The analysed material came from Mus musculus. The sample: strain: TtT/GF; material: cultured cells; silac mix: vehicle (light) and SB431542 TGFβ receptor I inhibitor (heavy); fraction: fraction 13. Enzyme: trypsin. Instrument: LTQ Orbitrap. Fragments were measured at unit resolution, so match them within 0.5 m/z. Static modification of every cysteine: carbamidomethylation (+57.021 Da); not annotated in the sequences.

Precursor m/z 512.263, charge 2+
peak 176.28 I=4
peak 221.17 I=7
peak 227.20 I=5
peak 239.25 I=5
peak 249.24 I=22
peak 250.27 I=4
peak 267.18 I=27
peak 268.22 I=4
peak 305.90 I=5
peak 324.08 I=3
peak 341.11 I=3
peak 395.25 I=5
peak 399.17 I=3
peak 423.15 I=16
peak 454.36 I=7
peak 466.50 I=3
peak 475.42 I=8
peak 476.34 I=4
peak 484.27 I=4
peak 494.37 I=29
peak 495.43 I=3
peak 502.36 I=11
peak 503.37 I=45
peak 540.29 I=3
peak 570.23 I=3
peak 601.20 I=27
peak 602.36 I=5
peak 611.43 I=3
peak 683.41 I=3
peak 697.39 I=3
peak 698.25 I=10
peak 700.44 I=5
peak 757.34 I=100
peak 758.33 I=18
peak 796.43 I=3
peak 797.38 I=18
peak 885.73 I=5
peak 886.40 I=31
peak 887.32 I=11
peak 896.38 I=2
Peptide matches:
1) HEGVFICR[+6.0201]	0.99
Mods: a heavy SILAC label on R8
Formula: C38[13C]6H68N14O12S
Share of listed intensity explained: 69%
Protein: rRNA 2'-O-methyltransferase fibrillarin (Fbl, P35550)
Taxon: Mus musculus
Measured neutral mass: 1022.511 Da
Order not fixed by the main ion series: C7-R8
Assignments:
peak 176.28 I=4 unknown
peak 221.17 I=7 unknown
peak 227.20 I=5 unknown
peak 239.25 I=5 a2
peak 249.24 I=22 b2-18
peak 250.27 I=4 unknown
peak 267.18 I=27 b2
peak 268.22 I=4 unknown
peak 305.90 I=5 unknown
peak 324.08 I=3 unknown
peak 341.11 I=3 y2
peak 395.25 I=5 a4
peak 399.17 I=3 unknown
peak 423.15 I=16 b4
peak 454.36 I=7 y3
peak 466.50 I=3 unknown
peak 475.42 I=8 unknown
peak 476.34 I=4 unknown
peak 484.27 I=4 unknown
peak 494.37 I=29 unknown
peak 495.43 I=3 unknown
peak 502.36 I=11 unknown
peak 503.37 I=45 parent-18(2+)
peak 540.29 I=3 unknown
peak 570.23 I=3 b5
peak 601.20 I=27 y4
peak 602.36 I=5 y4 iso1
peak 611.43 I=3 unknown
peak 683.41 I=3 unknown
peak 697.39 I=3 unknown
peak 698.25 I=10 unknown
peak 700.44 I=5 y5
peak 757.34 I=100 y6
peak 758.33 I=18 y6 iso1
peak 796.43 I=3 unknown
peak 797.38 I=18 unknown
peak 885.73 I=5 unknown
peak 886.40 I=31 y7
peak 887.32 I=11 y7 iso1
peak 896.38 I=2 unknown